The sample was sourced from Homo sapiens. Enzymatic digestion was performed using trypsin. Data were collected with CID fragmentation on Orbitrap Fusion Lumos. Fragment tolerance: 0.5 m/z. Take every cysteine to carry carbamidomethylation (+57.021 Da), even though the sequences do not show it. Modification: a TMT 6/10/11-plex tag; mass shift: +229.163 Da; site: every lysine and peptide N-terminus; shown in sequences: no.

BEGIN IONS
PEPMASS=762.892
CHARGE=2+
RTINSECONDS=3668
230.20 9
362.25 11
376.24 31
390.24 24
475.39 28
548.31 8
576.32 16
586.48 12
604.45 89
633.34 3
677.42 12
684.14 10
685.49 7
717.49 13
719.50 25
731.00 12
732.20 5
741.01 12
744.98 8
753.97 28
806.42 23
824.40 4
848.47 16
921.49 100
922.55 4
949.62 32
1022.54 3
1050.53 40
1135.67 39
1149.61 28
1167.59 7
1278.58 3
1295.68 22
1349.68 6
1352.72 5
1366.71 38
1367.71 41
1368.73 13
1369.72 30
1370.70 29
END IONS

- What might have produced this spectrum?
  #1 CWTEDEVK (prob. 99%)

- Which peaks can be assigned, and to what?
  * 921.49 = b5+
* 604.45 = y3+
* 1050.53 = b6+
* 1135.67 = y7+
* 949.62 = y6+
* 376.24 = y1+
* 475.39 = y2+
* 1149.61 = b7+
* 753.97 = prec-H2O++
* 719.50 = y4+
* 390.24 = b1+
* 806.42 = b4+
* 576.32 = b2+
* 848.47 = y5+
* 677.42 = b3+
* 586.48 = y3-H2O+
* 362.25 = a1+
* 548.31 = a2+
* 922.55 = b5+ iso1
* 1022.54 = a6+

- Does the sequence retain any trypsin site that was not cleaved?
  Count: 0.

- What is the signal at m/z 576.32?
  The peak at m/z 576.32 is the ion b2+, which here means the first 2 residues (CW), charge 1+.

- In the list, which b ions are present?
  b1, b2, b3, b4, b5, b6 and b7.

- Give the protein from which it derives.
  Arginine-glutamic acid dipeptide repeats protein (RERE, Q9P2R6), residues 395 to 402.